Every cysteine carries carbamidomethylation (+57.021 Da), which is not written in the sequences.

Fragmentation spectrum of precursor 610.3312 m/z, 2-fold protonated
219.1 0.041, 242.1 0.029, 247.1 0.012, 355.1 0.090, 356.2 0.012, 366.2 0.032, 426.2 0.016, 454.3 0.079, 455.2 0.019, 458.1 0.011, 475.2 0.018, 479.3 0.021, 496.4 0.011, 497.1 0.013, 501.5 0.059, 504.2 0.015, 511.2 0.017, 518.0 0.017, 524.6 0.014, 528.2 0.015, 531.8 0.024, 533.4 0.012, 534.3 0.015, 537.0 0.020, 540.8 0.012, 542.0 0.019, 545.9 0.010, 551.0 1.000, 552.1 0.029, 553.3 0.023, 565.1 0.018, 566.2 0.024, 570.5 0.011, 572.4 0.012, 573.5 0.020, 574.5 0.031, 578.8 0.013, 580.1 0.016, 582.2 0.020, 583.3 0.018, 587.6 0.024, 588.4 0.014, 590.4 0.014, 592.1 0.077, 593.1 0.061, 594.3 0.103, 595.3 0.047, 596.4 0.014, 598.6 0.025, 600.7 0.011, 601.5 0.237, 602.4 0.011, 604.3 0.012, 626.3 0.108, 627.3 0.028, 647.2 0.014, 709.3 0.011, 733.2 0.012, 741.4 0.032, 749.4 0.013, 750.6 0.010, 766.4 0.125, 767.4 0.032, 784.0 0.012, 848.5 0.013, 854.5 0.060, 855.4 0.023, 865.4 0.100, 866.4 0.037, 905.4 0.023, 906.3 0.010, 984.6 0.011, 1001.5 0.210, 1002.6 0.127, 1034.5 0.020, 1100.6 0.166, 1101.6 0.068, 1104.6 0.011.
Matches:
* IQLVGDDLFVT - 0.99
Mods: none | Chemical formula: C56H90N12O18 | Monoisotopic mass: 1218.6496 Da | Error: -1.4 ppm | Matched intensity: 48% | Bonds covered: 8 of 10 | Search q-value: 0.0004 | Organism: Escherichia coli | Neutral mass: 1218.648 Da | Termini: one end was not made by the enzyme | Stretches of unproven order: I1-Q2, G5-D6
Explained peaks:
y2+: 219.1
y3+: 366.2
y4+: 479.3
y5+: 594.3
y7+: 766.4
y8+: 865.4
b2+: 242.1
b3+: 355.1
b4+: 454.3
b6+: 626.3
b7+: 741.4
b8+: 854.5
b9+: 1001.5
b10+: 1100.6
precursor-H2O++: 601.5
b3+ 13C: 356.2
b4+ 13C: 455.2
y5+ 13C: 595.3
b6+ 13C: 627.3
y7+ 13C: 767.4
b8+ 13C: 855.4
y8+ 13C: 866.4
b9+ 13C: 1002.6
b10+ 13C: 1101.6

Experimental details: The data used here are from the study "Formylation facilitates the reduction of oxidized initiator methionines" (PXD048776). The analysed material came from Escherichia coli. The sample: method: C18 nanoLC, Orbitrap Fusion Lumos, positive mode, DDA CID. Digestion enzyme: trypsin. Fragmentation used: CID. The fragment scans are low resolution (about ±0.5 m/z).